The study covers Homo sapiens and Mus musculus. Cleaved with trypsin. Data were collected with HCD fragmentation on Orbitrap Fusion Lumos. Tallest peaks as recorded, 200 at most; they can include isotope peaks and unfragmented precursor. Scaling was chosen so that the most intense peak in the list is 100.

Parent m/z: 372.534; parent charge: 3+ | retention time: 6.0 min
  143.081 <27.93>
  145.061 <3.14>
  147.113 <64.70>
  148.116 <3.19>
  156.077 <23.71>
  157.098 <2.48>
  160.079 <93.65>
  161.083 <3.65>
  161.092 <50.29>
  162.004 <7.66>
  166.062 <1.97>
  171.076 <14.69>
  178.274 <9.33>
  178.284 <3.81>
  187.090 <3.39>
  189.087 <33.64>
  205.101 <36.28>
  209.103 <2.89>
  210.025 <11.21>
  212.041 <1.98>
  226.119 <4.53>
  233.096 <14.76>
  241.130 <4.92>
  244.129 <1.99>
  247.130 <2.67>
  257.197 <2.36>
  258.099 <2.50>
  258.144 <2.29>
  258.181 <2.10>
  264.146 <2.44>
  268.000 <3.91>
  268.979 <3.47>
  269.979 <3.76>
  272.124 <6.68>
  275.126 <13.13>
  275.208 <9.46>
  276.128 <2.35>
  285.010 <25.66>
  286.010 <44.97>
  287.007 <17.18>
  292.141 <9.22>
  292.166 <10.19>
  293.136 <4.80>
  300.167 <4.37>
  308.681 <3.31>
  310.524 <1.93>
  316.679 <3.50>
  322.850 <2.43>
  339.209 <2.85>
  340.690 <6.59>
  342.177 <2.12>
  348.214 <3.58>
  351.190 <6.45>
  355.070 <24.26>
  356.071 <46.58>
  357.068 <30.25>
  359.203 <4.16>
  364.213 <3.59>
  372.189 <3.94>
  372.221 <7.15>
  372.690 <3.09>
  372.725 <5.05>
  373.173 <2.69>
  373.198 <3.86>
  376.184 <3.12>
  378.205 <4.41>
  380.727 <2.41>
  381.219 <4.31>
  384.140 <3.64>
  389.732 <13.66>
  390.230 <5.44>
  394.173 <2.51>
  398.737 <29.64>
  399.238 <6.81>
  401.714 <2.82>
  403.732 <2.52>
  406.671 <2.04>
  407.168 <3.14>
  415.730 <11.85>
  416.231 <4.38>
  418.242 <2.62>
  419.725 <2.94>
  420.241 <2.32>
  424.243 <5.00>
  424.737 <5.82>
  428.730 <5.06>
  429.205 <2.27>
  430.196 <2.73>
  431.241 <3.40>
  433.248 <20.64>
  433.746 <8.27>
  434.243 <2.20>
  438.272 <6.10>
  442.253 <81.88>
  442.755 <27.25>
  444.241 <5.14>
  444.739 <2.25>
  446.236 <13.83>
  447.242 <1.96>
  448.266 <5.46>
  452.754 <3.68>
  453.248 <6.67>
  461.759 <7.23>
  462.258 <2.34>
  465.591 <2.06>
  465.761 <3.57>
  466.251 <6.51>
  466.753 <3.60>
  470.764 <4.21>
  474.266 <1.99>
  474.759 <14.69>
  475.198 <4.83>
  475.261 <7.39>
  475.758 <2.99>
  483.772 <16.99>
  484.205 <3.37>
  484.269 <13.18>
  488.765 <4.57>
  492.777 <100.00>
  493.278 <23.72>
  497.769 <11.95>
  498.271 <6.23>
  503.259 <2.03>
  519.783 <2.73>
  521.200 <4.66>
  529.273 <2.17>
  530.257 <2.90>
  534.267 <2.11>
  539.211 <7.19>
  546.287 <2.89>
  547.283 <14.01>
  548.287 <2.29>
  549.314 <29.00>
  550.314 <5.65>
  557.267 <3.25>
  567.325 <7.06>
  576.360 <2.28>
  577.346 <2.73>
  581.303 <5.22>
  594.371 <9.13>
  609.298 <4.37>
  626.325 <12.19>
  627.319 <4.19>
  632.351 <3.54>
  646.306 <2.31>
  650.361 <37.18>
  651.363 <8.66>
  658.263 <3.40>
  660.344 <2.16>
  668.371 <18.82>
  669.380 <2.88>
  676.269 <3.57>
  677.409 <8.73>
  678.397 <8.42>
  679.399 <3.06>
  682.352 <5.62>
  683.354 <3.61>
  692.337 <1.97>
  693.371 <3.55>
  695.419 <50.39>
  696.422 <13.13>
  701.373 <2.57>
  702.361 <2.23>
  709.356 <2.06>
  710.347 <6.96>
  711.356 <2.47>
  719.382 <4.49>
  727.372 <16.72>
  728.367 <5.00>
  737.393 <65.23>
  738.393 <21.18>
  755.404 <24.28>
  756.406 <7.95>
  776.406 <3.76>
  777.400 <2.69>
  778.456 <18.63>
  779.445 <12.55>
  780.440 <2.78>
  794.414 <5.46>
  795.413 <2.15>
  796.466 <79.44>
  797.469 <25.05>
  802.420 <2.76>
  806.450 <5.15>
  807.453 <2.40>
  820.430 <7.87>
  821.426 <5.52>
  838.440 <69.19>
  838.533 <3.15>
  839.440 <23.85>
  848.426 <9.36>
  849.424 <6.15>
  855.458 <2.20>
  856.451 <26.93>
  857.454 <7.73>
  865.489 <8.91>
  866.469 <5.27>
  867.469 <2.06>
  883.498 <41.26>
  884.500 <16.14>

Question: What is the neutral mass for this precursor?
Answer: The calculation (m/z − 1.00728) × 3 returns 1114.580 Da.

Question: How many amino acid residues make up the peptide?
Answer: It contains 9 residues.

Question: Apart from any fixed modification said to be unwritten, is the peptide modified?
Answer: No modifications to list.

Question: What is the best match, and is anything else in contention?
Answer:
1. MTSTTRYKK, firm

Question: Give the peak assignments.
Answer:
* 492.777 = y8^2
* 442.253 = y7^2
* 796.466 = y6
* 147.113 = y1
* 695.419 = y5
* 883.498 = y7
* 205.101 = a2
* 398.737 = y6^2
* 549.314 = internal-TRYK
* 442.755 = y7^2 13C
* 797.469 = y6 13C
* 493.278 = y8^2 13C
* 433.248 = y7-H2O^2
* 778.456 = y6-H2O
* 483.772 = y8-H2O^2
* 884.500 = y7 13C
* 233.096 = b2
* 446.236 = internal-STTR
* 389.732 = y6-H2O^2
* 484.269 = y8-H2O^2 13C
* 696.422 = y5 13C
* 779.445 = y6-NH3
* 275.208 = y2
* 594.371 = y4
* 865.489 = y7-H2O
* 677.409 = y5-H2O
* 678.397 = y5-NH3
* 433.746 = y7-H2O^2 13C
* 399.238 = y6^2 13C
* 438.272 = y3
* 550.314 = internal-TRYK 13C
* 448.266 = internal-RYK
* 390.230 = y6-H2O^2 13C
* 866.469 = y7-NH3
* 359.203 = internal-TTR
* 348.214 = y5^2
* 148.116 = y1 13C
* 679.399 = y5-NH3 13C
* 339.209 = y5-H2O^2
* 577.346 = y4-NH3
* 257.197 = y2-H2O
* 576.360 = y4-H2O
* 258.181 = y2-NH3
* 867.469 = y7-NH3 13C
* 447.242 = internal-STTR 13C

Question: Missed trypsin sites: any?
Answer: The number of missed sites is 2: after R6 and K8.

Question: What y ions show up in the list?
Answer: y1, y2, y3, y4, y5, y6, y7 and y8.

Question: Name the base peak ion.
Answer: mz=492.777; ion=y8^2; description=the last 8 residues (TSTTRYKK), charge 2+